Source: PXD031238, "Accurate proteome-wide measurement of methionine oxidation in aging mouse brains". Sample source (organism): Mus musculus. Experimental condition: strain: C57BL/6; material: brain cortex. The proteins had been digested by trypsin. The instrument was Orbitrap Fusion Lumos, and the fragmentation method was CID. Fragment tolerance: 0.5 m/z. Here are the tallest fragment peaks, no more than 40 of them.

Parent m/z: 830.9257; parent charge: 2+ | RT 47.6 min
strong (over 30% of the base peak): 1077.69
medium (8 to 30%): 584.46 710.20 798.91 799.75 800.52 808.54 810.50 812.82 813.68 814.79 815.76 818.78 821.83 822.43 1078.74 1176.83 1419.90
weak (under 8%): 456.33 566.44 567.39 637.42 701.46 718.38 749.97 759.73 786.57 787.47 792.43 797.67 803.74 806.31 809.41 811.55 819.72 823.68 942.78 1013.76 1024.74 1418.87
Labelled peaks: y9 1077.69, b5 584.46, p-H2O++ 821.83, y9 M+1 1078.74, y12 1419.90, b7 810.50, y10 1176.83, y5 637.42, b5-NH3 567.39, b9 1024.74, y12-H2O++ 701.46, b7-H2O 792.43, b5-H2O 566.44
Peptide call: LQDQVPETIETLM[Oxidation]K 90%
Mods: oxidation on M13
Chemical formula: C71H121N17O26S
Calculated monoisotopic mass: 1659.8389 Da
Error: -1.3 ppm
Matched intensity: 52%
Bonds covered: 5 of 13
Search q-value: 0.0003
Order not fixed by the main ion series: L1-Q2, D3-Q4, P6-E7, T8-I9, E10-K14